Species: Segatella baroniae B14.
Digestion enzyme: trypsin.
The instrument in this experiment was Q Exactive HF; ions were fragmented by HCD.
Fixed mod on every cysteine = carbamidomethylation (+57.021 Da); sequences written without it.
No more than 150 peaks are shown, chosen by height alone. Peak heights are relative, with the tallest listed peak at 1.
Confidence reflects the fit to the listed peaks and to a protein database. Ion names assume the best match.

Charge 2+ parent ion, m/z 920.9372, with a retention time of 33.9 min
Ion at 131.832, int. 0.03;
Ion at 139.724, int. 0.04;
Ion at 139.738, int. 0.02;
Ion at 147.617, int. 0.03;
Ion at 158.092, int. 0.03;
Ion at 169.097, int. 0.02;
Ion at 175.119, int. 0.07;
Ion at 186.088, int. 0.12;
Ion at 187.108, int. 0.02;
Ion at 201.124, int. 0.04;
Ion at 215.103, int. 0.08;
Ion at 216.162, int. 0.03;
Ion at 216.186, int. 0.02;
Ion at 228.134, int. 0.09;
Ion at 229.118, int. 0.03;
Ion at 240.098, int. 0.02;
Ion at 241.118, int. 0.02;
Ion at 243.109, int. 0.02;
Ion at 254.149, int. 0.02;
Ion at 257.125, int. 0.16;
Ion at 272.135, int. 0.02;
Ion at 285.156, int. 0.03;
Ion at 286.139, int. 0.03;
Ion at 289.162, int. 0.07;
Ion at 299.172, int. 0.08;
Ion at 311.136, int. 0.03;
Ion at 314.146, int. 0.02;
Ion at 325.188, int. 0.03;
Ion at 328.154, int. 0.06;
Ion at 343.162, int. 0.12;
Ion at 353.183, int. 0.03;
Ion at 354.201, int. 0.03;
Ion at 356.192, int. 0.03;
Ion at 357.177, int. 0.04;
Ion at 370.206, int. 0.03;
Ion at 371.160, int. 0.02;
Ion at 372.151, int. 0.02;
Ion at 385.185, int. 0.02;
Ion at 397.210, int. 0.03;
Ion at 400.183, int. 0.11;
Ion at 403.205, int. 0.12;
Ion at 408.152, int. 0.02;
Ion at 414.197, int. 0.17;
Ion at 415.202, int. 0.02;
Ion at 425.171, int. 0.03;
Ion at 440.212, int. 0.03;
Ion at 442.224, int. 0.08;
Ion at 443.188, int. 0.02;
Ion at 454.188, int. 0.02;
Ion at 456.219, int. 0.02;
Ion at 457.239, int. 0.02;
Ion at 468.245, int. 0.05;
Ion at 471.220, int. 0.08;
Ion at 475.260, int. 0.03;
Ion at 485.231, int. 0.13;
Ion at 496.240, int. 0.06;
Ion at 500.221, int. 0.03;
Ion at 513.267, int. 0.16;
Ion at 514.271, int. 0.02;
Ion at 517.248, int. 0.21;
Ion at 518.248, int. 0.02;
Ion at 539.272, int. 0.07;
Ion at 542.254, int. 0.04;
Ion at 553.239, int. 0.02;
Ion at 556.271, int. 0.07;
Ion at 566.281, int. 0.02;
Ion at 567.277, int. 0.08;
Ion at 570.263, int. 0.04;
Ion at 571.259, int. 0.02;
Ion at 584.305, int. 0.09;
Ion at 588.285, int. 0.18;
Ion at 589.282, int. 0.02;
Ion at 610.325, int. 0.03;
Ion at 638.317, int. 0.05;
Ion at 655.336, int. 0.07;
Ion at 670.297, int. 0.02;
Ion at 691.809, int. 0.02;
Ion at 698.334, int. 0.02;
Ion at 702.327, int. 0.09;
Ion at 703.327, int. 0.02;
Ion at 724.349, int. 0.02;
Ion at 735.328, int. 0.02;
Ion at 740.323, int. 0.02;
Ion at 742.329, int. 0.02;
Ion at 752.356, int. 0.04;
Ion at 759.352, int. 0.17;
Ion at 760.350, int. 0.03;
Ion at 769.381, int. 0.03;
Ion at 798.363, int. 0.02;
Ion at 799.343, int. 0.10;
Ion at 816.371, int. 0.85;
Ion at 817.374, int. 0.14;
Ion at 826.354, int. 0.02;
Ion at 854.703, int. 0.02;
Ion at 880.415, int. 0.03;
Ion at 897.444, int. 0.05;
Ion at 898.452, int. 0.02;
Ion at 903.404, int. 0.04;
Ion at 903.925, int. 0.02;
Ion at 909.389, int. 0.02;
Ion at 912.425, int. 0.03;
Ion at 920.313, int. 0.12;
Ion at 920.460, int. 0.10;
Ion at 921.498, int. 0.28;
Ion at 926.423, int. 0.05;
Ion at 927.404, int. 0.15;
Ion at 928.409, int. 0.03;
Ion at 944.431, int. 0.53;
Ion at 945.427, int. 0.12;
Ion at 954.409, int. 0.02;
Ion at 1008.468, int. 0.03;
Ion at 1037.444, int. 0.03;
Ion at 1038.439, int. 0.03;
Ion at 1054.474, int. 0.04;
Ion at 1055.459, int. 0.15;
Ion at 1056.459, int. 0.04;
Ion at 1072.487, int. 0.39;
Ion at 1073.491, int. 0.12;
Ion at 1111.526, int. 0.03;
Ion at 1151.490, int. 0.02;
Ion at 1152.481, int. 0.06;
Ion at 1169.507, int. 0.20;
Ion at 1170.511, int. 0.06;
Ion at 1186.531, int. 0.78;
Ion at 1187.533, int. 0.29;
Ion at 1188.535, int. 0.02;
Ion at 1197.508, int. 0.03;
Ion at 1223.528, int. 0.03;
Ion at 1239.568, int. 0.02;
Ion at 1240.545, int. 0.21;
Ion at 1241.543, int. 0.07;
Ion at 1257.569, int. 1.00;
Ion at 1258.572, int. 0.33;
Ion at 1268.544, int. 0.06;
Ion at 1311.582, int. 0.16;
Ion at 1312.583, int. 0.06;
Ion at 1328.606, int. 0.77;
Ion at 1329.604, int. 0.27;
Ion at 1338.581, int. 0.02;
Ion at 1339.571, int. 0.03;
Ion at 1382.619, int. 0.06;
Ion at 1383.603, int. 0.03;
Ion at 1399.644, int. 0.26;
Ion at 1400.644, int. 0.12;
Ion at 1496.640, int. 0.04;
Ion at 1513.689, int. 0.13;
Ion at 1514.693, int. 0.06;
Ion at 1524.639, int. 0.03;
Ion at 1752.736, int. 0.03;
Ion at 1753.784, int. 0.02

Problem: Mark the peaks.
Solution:
175.119	y1 +R
289.162	y2 +N
403.205	y3 +N
517.248	y4 +N
588.285	y5 +A
702.327	y6 +N
759.352	y7 +G
816.371	y8 +G
944.431	y9 +Q
1072.487	y10 +Q
1186.531	y11 +N
1257.569	y12 +A
1328.606	y13 +A
1399.644	y14 +A
1513.689	y15 +N
215.103	b2 +VD
513.267	b5 +INA
584.305	b6 +A
655.336	b7 +A
769.381	b8 +N
897.444	b9 +Q
158.092	y1-NH3
272.135	y2-NH3
500.221	y4-NH3
742.329	y7-NH3
799.343	y8-NH3
927.404	y9-NH3
1055.459	y10-NH3
1169.507	y11-NH3
1240.545	y12-NH3
1311.582	y13-NH3
1382.619	y14-NH3
691.809	y14-NH3^2
496.240	b5-NH3
567.277	b6-NH3
638.317	b7-NH3
752.356	b8-NH3
880.415	b9-NH3
1008.468	b10-NH3
187.108	a2
912.425	precursor-NH3^2
186.088	internal-NA
201.124	internal-DI-CO
228.134	internal-IN
229.118	internal-DI
243.109	internal-NQ
257.125	internal-QQ
299.172	internal-INA
314.146	internal-ANQ
343.162	internal-DIN
370.206	internal-INAA
385.185	internal-AANQ
414.197	internal-DINA
415.202	internal-DINA iso1
514.271	b5 iso1
518.248	y4 iso1
703.327	y6 iso1
760.350	y7 iso1
817.374	y8 iso1
898.452	b9 iso1
928.409	y9-NH3 iso1
945.427	y9 iso1
1056.459	y10-NH3 iso1
1073.491	y10 iso1
1170.511	y11-NH3 iso1
1187.533	y11 iso1
1188.535	y11 iso2
1241.543	y12-NH3 iso1
1258.572	y12 iso1
1312.583	y13-NH3 iso1
1329.604	y13 iso1
1400.644	y14 iso1
1514.693	y15 iso1

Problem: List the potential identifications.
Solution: VDINAAANQQGGNANNNR 0.99

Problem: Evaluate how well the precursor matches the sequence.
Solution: Compared with the calculated m/z (920.9359), the error amounts to +1.4 ppm.

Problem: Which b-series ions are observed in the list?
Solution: b2, b5, b6, b7, b8 and b9.

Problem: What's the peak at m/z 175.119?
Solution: The peak at m/z 175.119 is assigned to y1, which represents the last residue (R), charge 1+.